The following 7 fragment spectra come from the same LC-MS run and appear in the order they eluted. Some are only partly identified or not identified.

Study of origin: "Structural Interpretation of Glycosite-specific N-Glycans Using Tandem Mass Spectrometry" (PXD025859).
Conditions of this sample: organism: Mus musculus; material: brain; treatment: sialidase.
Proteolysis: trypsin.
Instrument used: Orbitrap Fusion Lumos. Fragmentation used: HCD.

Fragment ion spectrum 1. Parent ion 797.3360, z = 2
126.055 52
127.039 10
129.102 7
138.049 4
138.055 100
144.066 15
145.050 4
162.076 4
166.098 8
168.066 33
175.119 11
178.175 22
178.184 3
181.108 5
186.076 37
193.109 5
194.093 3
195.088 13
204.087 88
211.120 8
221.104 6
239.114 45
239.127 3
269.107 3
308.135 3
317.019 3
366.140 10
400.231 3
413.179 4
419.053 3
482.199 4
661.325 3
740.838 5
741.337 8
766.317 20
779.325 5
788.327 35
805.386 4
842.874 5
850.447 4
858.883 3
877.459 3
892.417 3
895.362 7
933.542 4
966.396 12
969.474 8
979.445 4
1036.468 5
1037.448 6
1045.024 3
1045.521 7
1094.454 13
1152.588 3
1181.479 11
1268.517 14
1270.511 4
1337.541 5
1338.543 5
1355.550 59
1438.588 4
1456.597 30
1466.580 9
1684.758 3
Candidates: {"HTSSSGAAEGASC(+57.02)SER": "99%"}
Cleavages seen: 9 of 15; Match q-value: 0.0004; Taxon: Mus musculus
Annotated peaks:
175.119 → y(1)
766.317 → y(7)
895.362 → y(8)
966.396 → y(9)
1094.454 → y(11)
1181.479 → y(12)
1268.517 → y(13)
1355.550 → y(14)
1456.597 → y(15)
239.114 → b(2)
413.179 → b(4)
1337.541 → y(14)-H2O
1438.588 → y(15)-H2O
221.104 → b(2)-H2O
308.135 → b(3)-H2O
482.199 → b(5)-H2O
211.120 → a(2)
788.327 → parent-H2O^2
1338.543 → y(14)-H2O M+1

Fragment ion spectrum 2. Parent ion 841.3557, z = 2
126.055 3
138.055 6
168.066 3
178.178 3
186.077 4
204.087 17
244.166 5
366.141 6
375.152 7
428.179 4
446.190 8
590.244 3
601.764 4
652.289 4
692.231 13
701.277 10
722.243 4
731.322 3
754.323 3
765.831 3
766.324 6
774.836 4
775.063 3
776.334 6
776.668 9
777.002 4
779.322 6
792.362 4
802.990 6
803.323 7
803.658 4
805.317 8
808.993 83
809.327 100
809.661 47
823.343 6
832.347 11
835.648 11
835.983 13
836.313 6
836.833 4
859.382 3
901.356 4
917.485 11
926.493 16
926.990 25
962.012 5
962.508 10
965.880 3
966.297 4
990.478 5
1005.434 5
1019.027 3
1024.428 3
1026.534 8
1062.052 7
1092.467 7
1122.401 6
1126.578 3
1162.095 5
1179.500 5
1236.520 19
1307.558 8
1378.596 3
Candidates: {"SSEAAGSSSLISHC(+57.02)SSD": "99%"}
Cleavages seen: 11 of 16; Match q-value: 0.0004; Taxon: Mus musculus
Annotated peaks:
692.231 → y(6)
805.317 → y(7)
1005.434 → y(9)
1092.467 → y(10)
1179.500 → y(11)
1236.520 → y(12)
1307.558 → y(13)
1378.596 → y(14)
754.323 → y(15)^2
375.152 → b(4)
446.190 → b(5)
590.244 → b(7)
990.478 → b(11)
731.322 → b(15)^2
774.836 → b(16)^2
428.179 → b(5)-H2O
859.382 → b(10)-H2O
765.831 → b(16)-H2O^2
832.347 → parent-H2O^2

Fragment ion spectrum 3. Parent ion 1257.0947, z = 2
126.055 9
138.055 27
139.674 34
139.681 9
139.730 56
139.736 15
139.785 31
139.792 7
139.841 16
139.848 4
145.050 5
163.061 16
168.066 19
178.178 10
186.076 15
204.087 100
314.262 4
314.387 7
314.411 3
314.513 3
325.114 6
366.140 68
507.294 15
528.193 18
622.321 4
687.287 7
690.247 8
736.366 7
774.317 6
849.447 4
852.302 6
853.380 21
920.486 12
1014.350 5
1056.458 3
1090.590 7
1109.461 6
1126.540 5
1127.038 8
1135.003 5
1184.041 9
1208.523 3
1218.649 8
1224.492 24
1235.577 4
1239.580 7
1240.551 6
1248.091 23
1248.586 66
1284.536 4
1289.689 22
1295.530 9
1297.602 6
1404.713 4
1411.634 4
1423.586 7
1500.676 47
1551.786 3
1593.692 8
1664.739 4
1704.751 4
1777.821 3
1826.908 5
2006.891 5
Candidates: {"FNSNSHSSTFDAGAGIALNDNFVK": "99%"}
Cleavages seen: 14 of 23; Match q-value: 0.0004
Annotated peaks:
507.294 → y(4)
622.321 → y(5)
736.366 → y(6)
849.447 → y(7)
920.486 → y(8)
1090.590 → y(10)
1218.649 → y(12)
1289.689 → y(13)
1404.713 → y(14)
1551.786 → y(15)
1826.908 → y(18)
1126.540 → y(22)^2
687.287 → b(6)
774.317 → b(7)
1109.461 → b(10)
1224.492 → b(11)
1295.530 → b(12)
1423.586 → b(14)
1593.692 → b(16)
1664.739 → b(17)
1777.821 → b(18)
2006.891 → b(20)
1184.041 → b(23)^2
1248.091 → parent-H2O^2
1248.586 → parent-NH3^2
1127.038 → y(22)^2 M+1

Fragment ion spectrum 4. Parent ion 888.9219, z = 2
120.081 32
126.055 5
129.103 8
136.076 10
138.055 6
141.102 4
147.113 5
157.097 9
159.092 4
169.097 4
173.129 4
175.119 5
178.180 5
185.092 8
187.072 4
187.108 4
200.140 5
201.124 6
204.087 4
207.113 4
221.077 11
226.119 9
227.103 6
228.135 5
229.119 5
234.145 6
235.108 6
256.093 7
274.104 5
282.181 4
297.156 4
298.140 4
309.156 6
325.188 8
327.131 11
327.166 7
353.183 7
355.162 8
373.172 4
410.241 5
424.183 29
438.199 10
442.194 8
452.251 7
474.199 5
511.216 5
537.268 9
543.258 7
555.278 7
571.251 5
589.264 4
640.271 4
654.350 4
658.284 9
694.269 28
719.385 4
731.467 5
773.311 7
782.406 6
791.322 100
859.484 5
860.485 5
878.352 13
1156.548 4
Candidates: {"EGSVSIVGAVSPPGGDFSD": "90%"}
Cleavages seen: 7 of 18; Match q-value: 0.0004
Annotated peaks:
221.077 → y(2)
694.269 → y(7)
791.322 → y(8)
878.352 → y(9)
187.072 → b(2)
274.104 → b(3)
373.172 → b(4)
773.311 → y(8)-H2O
256.093 → b(3)-H2O
355.162 → b(4)-H2O
442.194 → b(5)-H2O
555.278 → b(6)-H2O
654.350 → b(7)-H2O
782.406 → b(9)-H2O
129.103 → internal VG-CO
157.097 → internal VG
169.097 → internal SV-H2O
173.129 → internal SI-CO
185.092 → internal SP
187.108 → internal SV
201.124 → internal SI
207.113 → internal FS-CO
228.135 → internal VGA
235.108 → internal FS
309.156 → internal PPGG
327.131 → internal PGGD
424.183 → internal PPGGD
474.199 → internal PGGDF
571.251 → internal PPGGDF
120.081 → immonium F

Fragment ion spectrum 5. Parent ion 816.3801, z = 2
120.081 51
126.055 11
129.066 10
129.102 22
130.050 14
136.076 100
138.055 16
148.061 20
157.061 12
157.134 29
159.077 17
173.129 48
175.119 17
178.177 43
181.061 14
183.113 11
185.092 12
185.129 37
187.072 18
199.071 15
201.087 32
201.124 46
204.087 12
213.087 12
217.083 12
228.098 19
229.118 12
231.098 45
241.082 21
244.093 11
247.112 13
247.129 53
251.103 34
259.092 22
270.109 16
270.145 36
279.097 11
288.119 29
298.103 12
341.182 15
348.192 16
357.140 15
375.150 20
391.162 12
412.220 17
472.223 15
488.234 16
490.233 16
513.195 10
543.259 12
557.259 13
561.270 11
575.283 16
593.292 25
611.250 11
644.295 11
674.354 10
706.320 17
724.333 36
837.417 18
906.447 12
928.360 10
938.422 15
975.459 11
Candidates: {"LAYSSAMLSSAESSLD": "85%", "anything else": "15%"}
Cleavages seen: 6 of 15; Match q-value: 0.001
Annotated peaks:
247.129 → y(2)
185.129 → b(2)
348.192 → b(3)
593.292 → b(6)
724.333 → b(7)
837.417 → b(8)
229.118 → y(2)-H2O
575.283 → b(6)-H2O
706.320 → b(7)-H2O
906.447 → b(9)-H2O
157.134 → a(2)
270.109 → internal SAE-H2O
288.119 → internal SAE
375.150 → internal SSAE
136.076 → immonium Y

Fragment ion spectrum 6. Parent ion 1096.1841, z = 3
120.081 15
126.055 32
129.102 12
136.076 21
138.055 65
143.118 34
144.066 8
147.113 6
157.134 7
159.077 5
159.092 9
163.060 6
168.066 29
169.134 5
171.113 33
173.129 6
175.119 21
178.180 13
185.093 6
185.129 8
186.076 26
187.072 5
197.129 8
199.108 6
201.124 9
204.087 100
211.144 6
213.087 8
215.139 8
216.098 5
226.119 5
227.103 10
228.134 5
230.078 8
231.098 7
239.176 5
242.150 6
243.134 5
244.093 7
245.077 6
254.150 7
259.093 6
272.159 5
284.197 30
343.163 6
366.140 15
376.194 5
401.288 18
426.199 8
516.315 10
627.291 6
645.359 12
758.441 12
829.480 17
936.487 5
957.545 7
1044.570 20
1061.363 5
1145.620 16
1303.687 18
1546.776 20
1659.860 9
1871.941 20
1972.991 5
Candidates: {"AVLASMDNEN(+0.98)MHTPDIGGQ(+0.98)GTTSEAIQDIIR": "40%", "AVLASMDN(+0.98)ENMHTPDIGGQ(+0.98)GTTSEAIQDIIR": "35%", "AVLASMDNENMHTPDIGGQ(+0.98)GTTSEAIQDIIR with an M+1 precursor": "5%", "anything else": "20%"}
Annotated peaks (first sequence):
175.119 → y(1)
401.288 → y(3)
516.315 → y(4)
957.545 → y(8)
1044.570 → y(9)
1145.620 → y(10)
1303.687 → y(12)
1546.776 → y(15)
1659.860 → y(16)
1871.941 → y(18)
1972.991 → y(19)
171.113 → b(2)
284.197 → b(3)
143.118 → a(2)
228.134 → internal IGG
244.093 → internal GGQ(+0.98)
254.150 → internal LAS-H2O
272.159 → internal LAS
343.163 → internal DIGG

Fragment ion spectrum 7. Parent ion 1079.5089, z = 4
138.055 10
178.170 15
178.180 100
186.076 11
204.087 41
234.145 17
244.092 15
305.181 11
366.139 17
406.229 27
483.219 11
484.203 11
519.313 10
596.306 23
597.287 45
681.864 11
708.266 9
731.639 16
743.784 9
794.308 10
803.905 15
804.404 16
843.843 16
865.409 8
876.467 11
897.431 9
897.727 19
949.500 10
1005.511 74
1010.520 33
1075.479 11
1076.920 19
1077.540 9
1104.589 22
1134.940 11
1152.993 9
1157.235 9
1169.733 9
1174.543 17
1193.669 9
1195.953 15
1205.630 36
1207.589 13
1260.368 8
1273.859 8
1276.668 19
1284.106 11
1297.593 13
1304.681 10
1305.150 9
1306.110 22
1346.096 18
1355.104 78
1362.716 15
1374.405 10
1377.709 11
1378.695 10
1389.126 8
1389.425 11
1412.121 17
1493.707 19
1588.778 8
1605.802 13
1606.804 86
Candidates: unidentified